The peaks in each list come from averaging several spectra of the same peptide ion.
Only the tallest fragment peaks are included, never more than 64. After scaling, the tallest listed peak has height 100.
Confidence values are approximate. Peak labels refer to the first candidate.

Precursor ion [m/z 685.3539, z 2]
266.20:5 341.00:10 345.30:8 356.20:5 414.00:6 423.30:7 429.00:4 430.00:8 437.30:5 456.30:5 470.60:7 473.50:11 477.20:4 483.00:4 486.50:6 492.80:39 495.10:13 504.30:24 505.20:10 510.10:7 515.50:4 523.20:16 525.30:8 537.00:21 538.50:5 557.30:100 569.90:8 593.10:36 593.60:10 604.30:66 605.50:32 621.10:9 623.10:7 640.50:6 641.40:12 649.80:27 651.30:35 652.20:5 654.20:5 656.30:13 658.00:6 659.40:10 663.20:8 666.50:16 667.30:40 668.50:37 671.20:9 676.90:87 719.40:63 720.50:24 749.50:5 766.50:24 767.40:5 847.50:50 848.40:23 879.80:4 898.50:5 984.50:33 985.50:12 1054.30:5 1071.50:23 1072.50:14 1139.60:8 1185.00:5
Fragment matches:
mz,ion
345.30,y3
604.30,y5
719.40,y6
847.50,y7
984.50,y8
492.80,y8++
1071.50,y9
593.10,y10++
649.80,y11++
523.20,b5
651.30,b6
766.50,b7
456.30,y4-NH3
652.20,b6 13C
720.50,y6 13C
767.40,b7 13C
848.40,y7 13C
985.50,y8 13C
1072.50,y9 13C
Top candidate: ANISHKDMQLGR
Match confidence: confident
Elemental formula: C56H96N20O18S
Explained intensity: 45%
Protein: Complement C5 (C5, P01031)
Protein's organism: Homo sapiens
Order not fixed by the main ion series: M8-Q9, L10-R12

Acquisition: Species sampled: Homo sapiens. Fragmentation type: CID. Low-resolution MS/MS; allow 0.5 m/z on fragment masses.